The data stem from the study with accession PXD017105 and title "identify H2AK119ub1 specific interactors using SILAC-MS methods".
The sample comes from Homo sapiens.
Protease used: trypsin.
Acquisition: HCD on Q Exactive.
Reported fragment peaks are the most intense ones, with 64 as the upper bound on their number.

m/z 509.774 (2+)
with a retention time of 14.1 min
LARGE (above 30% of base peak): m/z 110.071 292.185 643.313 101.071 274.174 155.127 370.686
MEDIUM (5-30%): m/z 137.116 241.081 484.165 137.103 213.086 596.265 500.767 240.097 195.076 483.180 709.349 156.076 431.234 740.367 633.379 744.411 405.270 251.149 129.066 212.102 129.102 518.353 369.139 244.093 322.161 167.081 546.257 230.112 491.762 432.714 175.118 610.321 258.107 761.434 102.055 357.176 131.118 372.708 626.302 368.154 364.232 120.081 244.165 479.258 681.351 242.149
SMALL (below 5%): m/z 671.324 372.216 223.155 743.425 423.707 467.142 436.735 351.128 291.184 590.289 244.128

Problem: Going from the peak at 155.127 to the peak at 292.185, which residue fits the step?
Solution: Gap: 137.058 | Match: histidine (H) | Residue mass: 137.059

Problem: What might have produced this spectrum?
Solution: QEQDLLHK[+8.0142]
Chance of being right: 0.99

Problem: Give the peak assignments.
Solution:
155.127,y1
292.185,y2
405.270,y3
518.353,y4
633.379,y5
761.434,y6
258.107,b2
432.714,b7++
137.116,y1-H2O
274.174,y2-H2O
743.425,y6-H2O
744.411,y6-NH3
372.216,y6-H2O++
372.708,y6-NH3++
436.735,y7-H2O++
240.097,b2-H2O
241.081,b2-NH3
368.154,b3-H2O
369.139,b3-NH3
483.180,b4-H2O
484.165,b4-NH3
596.265,b5-H2O
709.349,b6-H2O
423.707,b7-H2O++
101.071,a1
230.112,a2
500.767,parent-H2O++
223.155,internal LH-CO
244.093,internal QD
251.149,internal LH
357.176,internal QDL
364.232,internal LLH
479.258,internal DLLH
102.055,imm. E
110.071,imm. H